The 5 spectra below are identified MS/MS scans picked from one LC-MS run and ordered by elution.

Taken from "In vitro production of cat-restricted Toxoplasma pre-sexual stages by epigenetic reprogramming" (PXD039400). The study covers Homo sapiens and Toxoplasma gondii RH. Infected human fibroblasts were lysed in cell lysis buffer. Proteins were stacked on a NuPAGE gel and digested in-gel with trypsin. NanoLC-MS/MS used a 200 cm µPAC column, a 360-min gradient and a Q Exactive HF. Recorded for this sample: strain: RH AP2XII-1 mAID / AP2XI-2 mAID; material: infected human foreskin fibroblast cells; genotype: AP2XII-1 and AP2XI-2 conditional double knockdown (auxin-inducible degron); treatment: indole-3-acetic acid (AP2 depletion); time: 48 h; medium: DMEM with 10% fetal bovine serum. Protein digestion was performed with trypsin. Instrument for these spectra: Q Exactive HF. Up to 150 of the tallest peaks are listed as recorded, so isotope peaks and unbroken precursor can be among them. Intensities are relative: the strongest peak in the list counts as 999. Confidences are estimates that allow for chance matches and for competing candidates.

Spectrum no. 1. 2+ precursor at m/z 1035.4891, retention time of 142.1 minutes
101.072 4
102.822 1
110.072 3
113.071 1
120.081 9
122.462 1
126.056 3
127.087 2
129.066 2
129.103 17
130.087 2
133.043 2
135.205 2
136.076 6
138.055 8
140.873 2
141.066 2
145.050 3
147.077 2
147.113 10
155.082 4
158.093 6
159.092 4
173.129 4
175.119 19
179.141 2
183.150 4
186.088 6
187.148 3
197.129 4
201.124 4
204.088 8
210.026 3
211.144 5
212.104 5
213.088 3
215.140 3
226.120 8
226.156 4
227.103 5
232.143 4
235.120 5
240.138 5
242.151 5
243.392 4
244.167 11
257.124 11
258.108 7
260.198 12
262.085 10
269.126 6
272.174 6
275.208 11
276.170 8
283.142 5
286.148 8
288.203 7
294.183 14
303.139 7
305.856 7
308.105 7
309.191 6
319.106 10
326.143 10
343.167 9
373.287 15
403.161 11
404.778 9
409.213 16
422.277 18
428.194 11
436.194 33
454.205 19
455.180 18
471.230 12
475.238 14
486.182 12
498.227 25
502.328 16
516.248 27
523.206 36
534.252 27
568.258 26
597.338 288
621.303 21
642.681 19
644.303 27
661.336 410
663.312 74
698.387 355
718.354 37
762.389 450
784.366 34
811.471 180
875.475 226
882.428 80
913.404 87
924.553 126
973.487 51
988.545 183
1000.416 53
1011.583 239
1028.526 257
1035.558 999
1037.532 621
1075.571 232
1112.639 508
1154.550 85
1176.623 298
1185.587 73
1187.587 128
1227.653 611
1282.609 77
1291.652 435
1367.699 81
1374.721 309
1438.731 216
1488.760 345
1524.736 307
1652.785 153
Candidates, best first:
#1 GAGAGGM[Oxidation]NFDTSLITPEM[Oxidation]LR 99%
Monoisotopic mass: 2068.9558 Da
Error: +3.8 ppm
Explained intensity: 54%
Fragment matches: y11-CH4SO+ (1227.653); y6+ (762.389); y11+ (1291.652); y5+ (661.336); y6-CH4SO+ (698.387); y13-CH4SO+ (1488.760); y12-CH4SO+ (1374.721); y10+ (1176.623); y5-CH4SO+ (597.338); y9-CH4SO+ (1011.583); y9+ (1075.571); y7+ (875.475); y12+ (1438.731); y8+ (988.545); y7-CH4SO+ (811.471); y8-CH4SO+ (924.553); y5-NH3+ (644.303); y1+ (175.119); b7-CH4SO+ (454.205); b4+ (257.124); GM[Oxidation]N internal (319.106); GGM[Oxidation] internal (262.085); F immonium (120.081); y2+ (288.203); b3+ (186.088); a3+ (158.093); a2+ (101.072); b2+ (129.066)

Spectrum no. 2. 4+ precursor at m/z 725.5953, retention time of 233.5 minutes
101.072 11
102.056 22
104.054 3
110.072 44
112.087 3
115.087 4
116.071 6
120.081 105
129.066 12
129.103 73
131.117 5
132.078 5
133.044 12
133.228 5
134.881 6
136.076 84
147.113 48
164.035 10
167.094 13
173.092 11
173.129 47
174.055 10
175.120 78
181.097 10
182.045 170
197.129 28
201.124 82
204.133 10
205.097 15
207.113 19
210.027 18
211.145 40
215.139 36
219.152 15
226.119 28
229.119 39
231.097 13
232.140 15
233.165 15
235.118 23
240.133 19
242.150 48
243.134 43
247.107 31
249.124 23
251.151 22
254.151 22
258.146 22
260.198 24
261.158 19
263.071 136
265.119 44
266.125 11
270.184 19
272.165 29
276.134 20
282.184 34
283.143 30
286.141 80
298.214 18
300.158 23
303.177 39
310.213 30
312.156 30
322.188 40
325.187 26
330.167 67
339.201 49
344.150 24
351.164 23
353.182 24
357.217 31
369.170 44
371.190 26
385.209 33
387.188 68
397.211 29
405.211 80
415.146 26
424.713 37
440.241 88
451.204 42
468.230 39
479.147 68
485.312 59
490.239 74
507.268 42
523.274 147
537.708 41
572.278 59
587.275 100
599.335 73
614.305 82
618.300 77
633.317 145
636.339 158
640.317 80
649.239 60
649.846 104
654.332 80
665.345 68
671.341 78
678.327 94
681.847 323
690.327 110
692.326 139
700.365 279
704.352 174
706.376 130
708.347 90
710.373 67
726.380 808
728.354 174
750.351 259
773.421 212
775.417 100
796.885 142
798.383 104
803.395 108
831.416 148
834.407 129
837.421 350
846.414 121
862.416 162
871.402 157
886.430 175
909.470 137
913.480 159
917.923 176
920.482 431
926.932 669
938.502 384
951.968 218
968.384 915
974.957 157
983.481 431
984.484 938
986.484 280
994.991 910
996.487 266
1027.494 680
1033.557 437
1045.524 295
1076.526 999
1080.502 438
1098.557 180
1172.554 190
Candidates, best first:
#1 DM[Oxidation]TDLGVVSLEMETHQIFHLM[Oxidation]HQR 99%
Monoisotopic mass: 2898.3463 Da
Error: +2.0 ppm
Explained intensity: 34%
Fragment matches: y17++ (1076.526); y7+ (984.484); y14++ (926.932); y15++ (983.481); y6+ (837.421); y10++ (681.847); y5+ (700.365); y6-CH4SO+ (773.421); y14-H2O++ (917.923); y13++ (862.416); y15-NH3++ (974.957); y4-CH4SO+ (523.274); y12++ (796.885); b2+ (263.071); F immonium (120.081); y10-CH4SO++ (649.846); y4+ (587.275); y3+ (440.241); DLG internal (286.141); y1+ (175.120); y14+++ (618.300); b4+ (479.147); TDLG internal (387.188); TDL internal (330.167); b6+ (649.239); H immonium (110.072); y2+ (303.177); DLGV internal (385.209); TDL-H2O internal (312.156); b4-CH4SO+ (415.146); E immonium (102.056); LGV internal (270.184); Q immonium (101.072); R-NH3 immonium (112.087); M immonium (104.054)

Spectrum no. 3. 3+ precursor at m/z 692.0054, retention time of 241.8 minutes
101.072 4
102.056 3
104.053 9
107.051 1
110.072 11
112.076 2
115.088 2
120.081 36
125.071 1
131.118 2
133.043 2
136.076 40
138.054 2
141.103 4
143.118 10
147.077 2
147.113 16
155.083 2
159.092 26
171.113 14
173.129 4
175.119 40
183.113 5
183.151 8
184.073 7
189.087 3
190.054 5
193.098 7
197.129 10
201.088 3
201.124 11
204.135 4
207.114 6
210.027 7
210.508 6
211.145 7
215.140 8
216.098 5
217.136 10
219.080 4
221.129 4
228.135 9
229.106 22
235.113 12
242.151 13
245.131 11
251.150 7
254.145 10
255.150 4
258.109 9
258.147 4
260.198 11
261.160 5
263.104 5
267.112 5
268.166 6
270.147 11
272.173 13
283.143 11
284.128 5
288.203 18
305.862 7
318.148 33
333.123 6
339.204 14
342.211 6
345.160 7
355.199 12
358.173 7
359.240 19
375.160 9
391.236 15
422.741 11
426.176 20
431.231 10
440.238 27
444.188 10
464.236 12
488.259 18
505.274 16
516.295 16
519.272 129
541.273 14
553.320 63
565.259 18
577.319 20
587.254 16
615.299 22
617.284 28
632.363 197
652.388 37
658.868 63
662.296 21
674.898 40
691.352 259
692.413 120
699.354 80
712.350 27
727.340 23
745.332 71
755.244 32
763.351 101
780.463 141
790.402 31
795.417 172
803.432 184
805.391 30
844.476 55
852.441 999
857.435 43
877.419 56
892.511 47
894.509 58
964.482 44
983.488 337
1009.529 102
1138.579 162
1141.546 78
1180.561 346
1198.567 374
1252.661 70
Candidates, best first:
#1 VAM[Oxidation]IGSGMIGGTMGYLC[Carbamidomethyl]ALR 98%
Monoisotopic mass: 2072.9879 Da
Error: +3.1 ppm
Explained intensity: 57%
Fragment matches: y7+ (852.441); y11+ (1198.567); y11-H2O+ (1180.561); y8+ (983.488); y5+ (632.363); y6+ (795.417); y4+ (519.272); b8+ (763.351); b8-CH4SO+ (699.354); y10+ (1141.546); b8-H2O+ (745.332); Y immonium (136.076); y1+ (175.119); b3+ (318.148); y3+ (359.240); b5+ (488.259); y2+ (288.203); b2+ (171.113); MI internal (245.131); a2+ (143.118); MI-CO internal (217.136); b4+ (431.231); IGG internal (228.135); M immonium (104.053); LC[Carbamidomethyl]A internal (345.160); y3-NH3+ (342.211); GSGM internal (333.123); GGT internal (216.098); AM[Oxidation] internal (219.080); IGS internal (258.147); C(cam) immonium (133.043)

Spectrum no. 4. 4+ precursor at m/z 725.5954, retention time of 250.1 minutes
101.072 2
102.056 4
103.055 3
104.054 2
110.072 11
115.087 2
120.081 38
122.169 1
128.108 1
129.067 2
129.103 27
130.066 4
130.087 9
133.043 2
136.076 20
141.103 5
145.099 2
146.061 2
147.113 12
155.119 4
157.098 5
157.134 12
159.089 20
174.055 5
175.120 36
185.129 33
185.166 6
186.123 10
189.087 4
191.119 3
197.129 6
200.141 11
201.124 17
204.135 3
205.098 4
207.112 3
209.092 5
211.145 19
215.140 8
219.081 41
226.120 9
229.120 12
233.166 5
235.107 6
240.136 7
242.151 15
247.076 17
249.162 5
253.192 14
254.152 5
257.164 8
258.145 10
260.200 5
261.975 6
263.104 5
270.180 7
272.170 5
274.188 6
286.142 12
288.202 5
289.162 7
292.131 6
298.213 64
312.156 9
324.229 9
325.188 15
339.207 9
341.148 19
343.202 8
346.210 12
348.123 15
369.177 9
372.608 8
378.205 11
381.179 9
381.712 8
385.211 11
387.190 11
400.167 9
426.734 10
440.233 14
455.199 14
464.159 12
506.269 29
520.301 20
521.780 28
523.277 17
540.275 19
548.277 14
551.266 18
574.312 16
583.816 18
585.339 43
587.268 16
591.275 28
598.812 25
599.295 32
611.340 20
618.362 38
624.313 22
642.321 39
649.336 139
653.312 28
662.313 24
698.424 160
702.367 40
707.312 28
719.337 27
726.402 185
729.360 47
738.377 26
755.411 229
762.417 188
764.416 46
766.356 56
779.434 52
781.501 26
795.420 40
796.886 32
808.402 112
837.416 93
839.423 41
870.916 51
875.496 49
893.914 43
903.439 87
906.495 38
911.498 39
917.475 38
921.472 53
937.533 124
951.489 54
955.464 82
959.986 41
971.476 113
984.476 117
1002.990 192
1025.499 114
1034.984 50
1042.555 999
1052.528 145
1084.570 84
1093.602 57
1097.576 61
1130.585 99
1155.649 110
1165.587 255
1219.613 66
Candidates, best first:
#1 DMTDLGVVSLEM[Oxidation]ETHQIFHLM[Oxidation]HQR 90%
Monoisotopic mass: 2898.3463 Da
Error: +2.1 ppm
Explained intensity: 12%
Fragment matches: y16-CH4SO++ (1002.990); y7+ (984.476); y6+ (837.416); y8+ (1097.576); y16++ (1034.984); a2+ (219.081); F immonium (120.081); y1+ (175.120); y12++ (796.886); b2+ (247.076); y4+ (587.268); b3+ (348.123); y3+ (440.233); H immonium (110.072); E immonium (102.056); Q immonium (101.072); M immonium (104.054)

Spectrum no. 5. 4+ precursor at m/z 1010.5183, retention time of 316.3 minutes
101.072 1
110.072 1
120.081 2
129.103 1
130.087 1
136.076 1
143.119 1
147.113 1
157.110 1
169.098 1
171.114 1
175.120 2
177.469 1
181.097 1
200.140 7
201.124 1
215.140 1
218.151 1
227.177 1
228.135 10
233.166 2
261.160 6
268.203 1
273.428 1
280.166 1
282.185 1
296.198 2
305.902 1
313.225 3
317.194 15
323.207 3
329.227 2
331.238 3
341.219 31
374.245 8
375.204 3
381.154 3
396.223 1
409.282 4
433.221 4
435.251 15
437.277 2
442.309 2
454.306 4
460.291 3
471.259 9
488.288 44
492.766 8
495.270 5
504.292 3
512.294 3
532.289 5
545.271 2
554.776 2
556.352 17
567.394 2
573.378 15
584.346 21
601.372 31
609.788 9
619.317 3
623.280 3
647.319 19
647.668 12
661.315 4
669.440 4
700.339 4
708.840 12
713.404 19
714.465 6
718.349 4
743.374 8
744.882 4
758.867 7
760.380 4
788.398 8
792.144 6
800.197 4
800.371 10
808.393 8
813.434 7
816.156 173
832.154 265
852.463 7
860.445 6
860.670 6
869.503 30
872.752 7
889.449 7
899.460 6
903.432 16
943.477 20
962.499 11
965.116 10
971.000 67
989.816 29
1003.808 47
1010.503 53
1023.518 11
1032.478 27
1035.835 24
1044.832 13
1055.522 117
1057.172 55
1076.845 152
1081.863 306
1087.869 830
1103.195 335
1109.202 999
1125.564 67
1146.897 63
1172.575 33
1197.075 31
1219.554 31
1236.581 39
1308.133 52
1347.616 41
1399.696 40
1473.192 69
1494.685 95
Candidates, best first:
#1 NLLFLLPPTHVDM[Oxidation]ETFVDEIGRFPQEDRPLADAAR 90%
Monoisotopic mass: 4038.0309 Da
Error: +3.3 ppm
Explained intensity: 34%
Fragment matches: y29+++ (1109.202); y28+++ (1076.845); y17++ (971.000); y30+++ (1146.897); b4+ (488.288); b3+ (341.219); b5+ (601.372); y8+ (869.503); b5-NH3+ (584.346); PPTHVD internal (647.319); a5+ (573.378); y3+ (317.194); y8++ (435.251); y17+++ (647.668); y17-NH3++ (962.499); b2+ (228.135); b4-NH3+ (471.259); y9++ (492.766); LLF internal (374.245); y13++ (743.374); a2+ (200.140); y8-NH3+ (852.463); b15-H2O++ (860.445); PPTHV internal (532.289); PPTH internal (433.221); a3+ (313.225); b3-H2O+ (323.207); a4+ (460.291); y1+ (175.120); F immonium (120.081); H immonium (110.072); y1-H2O+ (157.110); Q immonium (101.072)